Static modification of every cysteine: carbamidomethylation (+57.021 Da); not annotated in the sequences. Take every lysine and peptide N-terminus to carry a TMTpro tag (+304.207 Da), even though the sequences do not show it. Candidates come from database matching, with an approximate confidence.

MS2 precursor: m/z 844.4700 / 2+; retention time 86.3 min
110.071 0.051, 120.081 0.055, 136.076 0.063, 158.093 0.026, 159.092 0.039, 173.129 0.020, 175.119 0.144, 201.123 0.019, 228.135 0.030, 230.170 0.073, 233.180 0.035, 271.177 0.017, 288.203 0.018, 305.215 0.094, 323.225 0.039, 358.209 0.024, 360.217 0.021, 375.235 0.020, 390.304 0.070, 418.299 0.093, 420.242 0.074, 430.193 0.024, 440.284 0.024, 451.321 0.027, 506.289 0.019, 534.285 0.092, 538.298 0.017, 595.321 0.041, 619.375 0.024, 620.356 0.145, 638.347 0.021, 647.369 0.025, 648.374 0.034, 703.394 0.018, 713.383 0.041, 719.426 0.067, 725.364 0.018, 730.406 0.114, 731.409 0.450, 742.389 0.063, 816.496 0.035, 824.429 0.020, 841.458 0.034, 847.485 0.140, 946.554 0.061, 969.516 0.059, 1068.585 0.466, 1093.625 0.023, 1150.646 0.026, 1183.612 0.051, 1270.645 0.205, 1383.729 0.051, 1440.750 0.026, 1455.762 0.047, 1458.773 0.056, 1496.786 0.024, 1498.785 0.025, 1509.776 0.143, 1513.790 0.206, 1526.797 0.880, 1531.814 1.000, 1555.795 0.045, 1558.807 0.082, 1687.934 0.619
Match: ISDVQVFGYSLR
ID confidence: 0.99
Formula: C71[13C]7H123N17[15N]2O22
Error: -0.7 ppm
Share of listed intensity explained: 41%
Backbone bonds with an ion: 11 of 11
Order taken from the database: none
Peak identities: 120.081 (imm. F), 136.076 (imm. Y), 158.093 (y1-NH3), 175.119 (y1), 271.177 (y2-NH3), 288.203 (y2), 305.215 (whole tag), 358.209 (y3-NH3), 375.235 (y3), 390.304 (a1), 418.299 (b1), 430.193 (int(SDVQ)), 538.298 (y4), 595.321 (y5), 620.356 (b3), 719.426 (b4), 725.364 (y6-NH3), 742.389 (y6), 824.429 (y7-NH3), 841.458 (y7), 847.485 (b5), 946.554 (b6), 969.516 (y8), 1068.585 (y9), 1093.625 (b7), 1150.646 (b8), 1183.612 (y10), 1270.645 (y11), 1496.786 (b11-NH3), 1687.934 (parent)

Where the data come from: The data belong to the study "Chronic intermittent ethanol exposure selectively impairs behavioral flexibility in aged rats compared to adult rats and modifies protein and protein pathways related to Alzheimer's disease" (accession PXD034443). Sample species: Rattus norvegicus. Recorded for this sample: material: hippocampus; time: young adult (8 weeks old at start); tmt mix: ethanol gavage and water gavage rats; fraction: 11. The enzyme used for digestion was trypsin. Instrument used: Q Exactive HF.